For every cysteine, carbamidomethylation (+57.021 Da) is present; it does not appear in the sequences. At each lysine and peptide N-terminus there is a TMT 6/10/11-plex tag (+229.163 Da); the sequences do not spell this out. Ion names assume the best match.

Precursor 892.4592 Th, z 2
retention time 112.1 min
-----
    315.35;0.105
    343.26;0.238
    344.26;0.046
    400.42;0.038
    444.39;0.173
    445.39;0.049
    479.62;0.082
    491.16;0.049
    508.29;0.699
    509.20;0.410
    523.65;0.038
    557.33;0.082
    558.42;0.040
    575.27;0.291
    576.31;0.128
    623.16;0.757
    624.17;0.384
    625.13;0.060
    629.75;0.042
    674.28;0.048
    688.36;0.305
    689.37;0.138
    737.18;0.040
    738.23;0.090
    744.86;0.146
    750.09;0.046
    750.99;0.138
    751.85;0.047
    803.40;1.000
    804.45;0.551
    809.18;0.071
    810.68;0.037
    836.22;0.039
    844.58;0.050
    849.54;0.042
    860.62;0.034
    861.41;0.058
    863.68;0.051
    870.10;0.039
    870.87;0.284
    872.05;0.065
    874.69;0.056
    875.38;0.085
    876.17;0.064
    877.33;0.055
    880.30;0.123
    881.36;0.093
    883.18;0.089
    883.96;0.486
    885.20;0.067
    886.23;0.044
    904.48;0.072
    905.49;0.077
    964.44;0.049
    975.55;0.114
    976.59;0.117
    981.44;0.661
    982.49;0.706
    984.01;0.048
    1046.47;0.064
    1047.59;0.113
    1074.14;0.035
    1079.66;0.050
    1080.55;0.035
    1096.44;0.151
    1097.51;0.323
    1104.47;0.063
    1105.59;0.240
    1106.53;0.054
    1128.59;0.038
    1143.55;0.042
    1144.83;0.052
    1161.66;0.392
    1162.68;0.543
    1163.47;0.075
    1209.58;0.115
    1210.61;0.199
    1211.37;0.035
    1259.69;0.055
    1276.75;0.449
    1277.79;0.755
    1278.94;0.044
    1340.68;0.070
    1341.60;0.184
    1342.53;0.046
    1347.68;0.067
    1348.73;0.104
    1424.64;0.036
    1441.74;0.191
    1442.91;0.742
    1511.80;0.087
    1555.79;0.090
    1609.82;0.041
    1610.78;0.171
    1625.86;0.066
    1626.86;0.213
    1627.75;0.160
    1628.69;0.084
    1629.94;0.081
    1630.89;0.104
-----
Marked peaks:
508.29 y4
623.16 y5
738.23 y6
880.30 y8
981.44 y9
1096.44 y10
1209.58 y11
1340.68 y12
1441.74 y13
343.26 b1
444.39 b2
575.27 b3
688.36 b4
803.40 b5
904.48 b6
975.55 b7
1046.47 b8
1161.66 b9
1276.75 b10
1347.68 b11
1609.82 b13
964.44 y9-NH3
1424.64 y13-NH3
557.33 b3-H2O
1143.55 b9-H2O
315.35 a1
445.39 b2 isotope
558.42 b3-H2O isotope
576.31 b3 isotope
624.17 y5 isotope
689.37 b4 isotope
804.45 b5 isotope
Top hit: ITMLDTAADDAYVR, 0.99
Monoisotopic mass: 1782.9025 Da; Bond coverage: 12 of 13; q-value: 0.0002; Protein match: CUB domain-containing protein (PAPYR_2876, A0ABQ8UPA6); Residues the ladder does not order: Y12-V13

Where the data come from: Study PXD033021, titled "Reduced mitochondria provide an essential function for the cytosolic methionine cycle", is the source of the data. Sample origin: Paratrimastix pyriformis. Differential centrifugation fractions (9 pellets plus cytosol); SP3 trypsin digestion; TMT10plex labelling; pooled and high-pH reversed-phase fractionated into 8 fractions; nanoLC on 50 cm EASY-Spray column, Orbitrap Fusion SPS-MS3. Recorded for this sample: material: cells; tmt channels: differential centrifugation subcellular fractions (LOPIT). enzyme=trypsin. Note that the data were acquired on Orbitrap Fusion with CID fragmentation. Expect fragment mass errors of up to 0.5 m/z.